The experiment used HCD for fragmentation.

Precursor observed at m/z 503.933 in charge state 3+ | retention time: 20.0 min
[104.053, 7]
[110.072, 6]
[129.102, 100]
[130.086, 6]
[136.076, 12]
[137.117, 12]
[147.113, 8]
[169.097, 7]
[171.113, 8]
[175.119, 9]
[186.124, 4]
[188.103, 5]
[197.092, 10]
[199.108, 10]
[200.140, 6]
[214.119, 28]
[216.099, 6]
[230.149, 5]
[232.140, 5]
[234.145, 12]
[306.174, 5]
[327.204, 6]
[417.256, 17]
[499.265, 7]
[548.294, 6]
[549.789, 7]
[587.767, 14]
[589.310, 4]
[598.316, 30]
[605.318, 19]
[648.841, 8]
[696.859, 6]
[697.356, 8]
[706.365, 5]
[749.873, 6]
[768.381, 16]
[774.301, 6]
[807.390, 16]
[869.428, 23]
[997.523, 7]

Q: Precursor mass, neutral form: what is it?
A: Evaluating 3 × (m/z − 1.00728) gives 1508.777 Da.

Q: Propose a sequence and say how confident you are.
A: VNTPTKTYGMGKGR - very strong

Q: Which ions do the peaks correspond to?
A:
ion	m/z
y(1)+	175.12
y(2)+	232.14
y(4)+	417.26
y(5)+	548.29
y(6)+	605.32
y(7)+	768.38
y(8)+	869.43
y(9)+	997.52
y(9)++	499.27
y(10)++	549.79
y(11)++	598.32
y(12)++	648.84
b(2)+	214.12
y(11)-H2O++	589.31
y(13)-H2O++	696.86
b(2)-NH3+	197.09
a(2)+	186.12
int(TP-CO)	171.11
int(NT-CO)	188.10
int(TP)	199.11
int(NT)	216.10
int(TK)	230.15
int(PTK)	327.20
imm(M)	104.05
imm(Y)	136.08
y(13)-H2O++ M+1	697.36

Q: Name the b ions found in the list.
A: b2.

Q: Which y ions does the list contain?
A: y1, y2, y4, y5, y6, y7, y8, y9, y10, y11 and y12.

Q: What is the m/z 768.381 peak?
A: The ion y(7)+ accounts for m/z 768.381: the last 7 residues (YGMGKGR), charge 1+.

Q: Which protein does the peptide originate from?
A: UDP-glucose 6-dehydrogenase (UGDH, O60701), residues 89 to 102.